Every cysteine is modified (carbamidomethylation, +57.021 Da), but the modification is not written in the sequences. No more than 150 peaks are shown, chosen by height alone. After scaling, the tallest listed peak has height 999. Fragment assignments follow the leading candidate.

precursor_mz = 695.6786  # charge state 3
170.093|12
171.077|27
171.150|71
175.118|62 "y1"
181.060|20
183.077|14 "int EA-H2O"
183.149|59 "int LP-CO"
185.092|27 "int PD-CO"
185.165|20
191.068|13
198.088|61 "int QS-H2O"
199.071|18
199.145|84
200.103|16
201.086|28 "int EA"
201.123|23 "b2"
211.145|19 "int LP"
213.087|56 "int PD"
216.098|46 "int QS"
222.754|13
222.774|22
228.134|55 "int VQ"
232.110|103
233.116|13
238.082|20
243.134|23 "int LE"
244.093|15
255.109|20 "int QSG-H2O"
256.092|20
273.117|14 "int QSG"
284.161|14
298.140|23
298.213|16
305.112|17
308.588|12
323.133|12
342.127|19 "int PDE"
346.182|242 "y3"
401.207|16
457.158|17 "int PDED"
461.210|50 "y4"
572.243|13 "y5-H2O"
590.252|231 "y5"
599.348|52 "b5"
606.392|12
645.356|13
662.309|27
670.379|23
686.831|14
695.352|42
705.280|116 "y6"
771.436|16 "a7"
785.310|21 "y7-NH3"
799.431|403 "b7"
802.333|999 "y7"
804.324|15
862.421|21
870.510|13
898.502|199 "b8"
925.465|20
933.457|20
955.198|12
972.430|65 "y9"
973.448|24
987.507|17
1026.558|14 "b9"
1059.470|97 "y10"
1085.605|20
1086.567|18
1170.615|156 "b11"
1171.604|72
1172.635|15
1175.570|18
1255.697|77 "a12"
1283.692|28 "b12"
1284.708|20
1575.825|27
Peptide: VTRLEAEVQSGLPDEDGNR 0.99
Mods: none | Molecular formula: C85H141N27O34 | Calculated monoisotopic mass: 2084.0134 Da | Precursor error: +0.3 ppm | Matched intensity: 76% | Bonds covered: 13 of 18 | Taxon: Verticillium dahliae | Residues the ladder does not order: V1-T2, R3-E5, A6-E7, G17-N18

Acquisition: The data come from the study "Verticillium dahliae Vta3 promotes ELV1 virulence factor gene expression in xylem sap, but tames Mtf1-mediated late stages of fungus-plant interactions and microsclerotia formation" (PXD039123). organism=Verticillium dahliae JR2. Mycelium grown 5 days in potato dextrose medium; protein extraction, GFP-Trap agarose pull-down, chloroform-methanol extraction, trypsin digest with RapiGest, StageTip cleanup; nanoLC-MS/MS on Q Exactive HF (HCD), MaxQuant/Perseus label-free analysis. Recorded for this sample: strain: JR2; material: mycelium; medium: potato dextrose medium; time: 5 days growth; extract: GFP-Trap pull-down eluate. Peptides were generated by digestion with trypsin. Run on Q Exactive HF. Processing: isotope clusters collapsed and converted to charge 1; other peaks left as measured.